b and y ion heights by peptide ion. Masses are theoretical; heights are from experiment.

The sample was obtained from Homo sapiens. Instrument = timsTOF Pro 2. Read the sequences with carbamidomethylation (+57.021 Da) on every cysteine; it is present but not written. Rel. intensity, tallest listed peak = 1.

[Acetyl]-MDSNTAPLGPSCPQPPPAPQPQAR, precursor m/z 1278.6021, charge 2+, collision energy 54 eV
1. 490.160	0.58 b4
2. 591.208	0.93 b5
3. 662.245	0.75 b6
4. 696.379	0.46 y6
5. 767.416	0.47 y7
6. 961.521	0.43 y9
7. 1058.574	0.55 y10
8. 1186.633	1.00 y11

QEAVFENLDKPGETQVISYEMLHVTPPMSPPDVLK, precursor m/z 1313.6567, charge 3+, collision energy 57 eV
1. 329.146	0.50 b3
2. 359.265	0.54 y3
3. 428.214	0.51 b4
4. 668.398	0.42 y6
5. 704.325	0.46 b6
6. 709.379	0.69 y13++
7. 729.349	1.00 b13++
8. 831.441	0.46 y15++
9. 886.470	0.22 y8
10. 983.523	0.25 y9
11. 1046.479	0.23 b9
12. 1080.576	0.52 y10
13. 1139.547	0.59 b20++
14. 1181.623	0.39 y11
15. 1306.161	0.42 y23++
16. 1430.197	0.40 b25++

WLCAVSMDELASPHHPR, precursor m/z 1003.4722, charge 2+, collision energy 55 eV
1. 272.172	1.00 y2
2. 300.171	0.62 b2
3. 409.231	0.49 y3
4. 460.201	0.38 b3
5. 531.238	0.35 b4
6. 630.307	0.23 b5
7. 643.342	0.46 y5
8. 717.339	0.09 b6
9. 730.374	0.33 y6
10. 801.411	0.18 y7
11. 914.495	0.85 y8
12. 1043.538	0.59 y9
13. 1092.449	0.31 b9
14. 1158.565	0.18 y10
15. 1289.606	0.38 y11
16. 1376.638	0.12 y12
17. 1546.743	0.33 y14

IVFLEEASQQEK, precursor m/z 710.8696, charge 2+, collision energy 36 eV
1. 213.160	0.18 b2
2. 276.155	0.23 y2
3. 360.228	0.71 b3
4. 404.214	0.25 y3
5. 473.312	0.15 b4
6. 532.273	0.35 y4
7. 602.355	0.18 b5
8. 619.305	0.88 y5
9. 690.342	0.94 y6
10. 731.397	0.38 b6
11. 802.435	0.26 b7
12. 819.384	0.62 y7
13. 889.467	0.23 b8
14. 948.427	1.00 y8
15. 1017.525	0.09 b9
16. 1061.511	0.65 y9
17. 1145.584	0.13 b10
18. 1208.579	0.65 y10
19. 1307.648	0.26 y11

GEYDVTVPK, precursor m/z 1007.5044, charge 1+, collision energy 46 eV
1. 543.350	0.92 y5
2. 564.230	1.00 b5
3. 658.377	0.55 y6
4. 665.278	0.42 b6
5. 764.346	0.60 b7
6. 861.399	0.47 b8

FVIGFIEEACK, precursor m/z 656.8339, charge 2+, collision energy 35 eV
1. 307.143	1.00 y2
2. 507.223	0.41 y4
3. 636.266	0.64 y5
4. 749.350	0.49 y6
5. 896.418	0.51 y7
6. 953.440	0.29 y8
7. 1066.524	0.53 y9
8. 1165.592	0.54 y10